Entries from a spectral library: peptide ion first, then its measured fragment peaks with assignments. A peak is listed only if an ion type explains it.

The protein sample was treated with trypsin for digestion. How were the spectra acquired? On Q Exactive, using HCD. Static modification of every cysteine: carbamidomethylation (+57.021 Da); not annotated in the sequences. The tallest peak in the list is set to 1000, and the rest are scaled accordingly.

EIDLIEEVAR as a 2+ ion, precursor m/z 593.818
84.045 : 39 immonium E-H2O
86.097 : 1000 immonium L/I
88.040 : 35 immonium D
102.055 : 52 a1+
175.118 : 186 y1+
201.122 : 51 int(ID-CO)
215.138 : 523 a2+
225.123 : 149 b2-H2O+
229.117 : 46 int(ID)
243.133 : 76 b2+
246.156 : 92 y2+
340.149 : 168 b3-H2O+
345.224 : 41 y3+
358.160 : 140 b3+
453.231 : 134 b4-H2O+
471.240 : 111 b4+
474.266 : 178 y4+
603.307 : 831 y5+
716.390 : 584 y6+
829.477 : 153 y7+
944.504 : 447 y8+
Confidence: near certain

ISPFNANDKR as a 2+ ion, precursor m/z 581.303
84.081 : 81 immonium K-NH3
86.097 : 331 immonium L/I
120.080 : 103 immonium F
173.128 : 92 a2+
175.118 : 140 y1+
201.123 : 107 b2+
217.132 : 109 int(PF-CO)
245.127 : 68 int(PF)
303.212 : 249 y2+
359.170 : 49 int(PFN)
472.731 : 81 y8-NH3++
481.244 : 1000 y8++
524.760 : 281 y9++
659.273 : 70 int(PFNAND)
717.360 : 193 y6+
864.429 : 91 y7+
961.481 : 178 y8+
Confidence: near certain

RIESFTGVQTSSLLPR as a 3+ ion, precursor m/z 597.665
159.076 : 210 int(TG)
173.128 : 358 int(SL-CO)
175.118 : 509 y1+
199.180 : 244 int(LL-CO)
201.122 : 424 int(SL)
227.174 : 176 int(LL)
272.171 : 378 y2+
358.687 : 179 b6-H2O++
385.254 : 239 y3+
442.254 : 187 y8-H2O++
498.342 : 184 y4+
585.370 : 332 y5+
672.402 : 479 y6+
773.451 : 635 y7+
791.401 : 1000 b7+
862.480 : 229 a8+
890.470 : 526 b8+
901.507 : 367 y8+
Confidence: near certain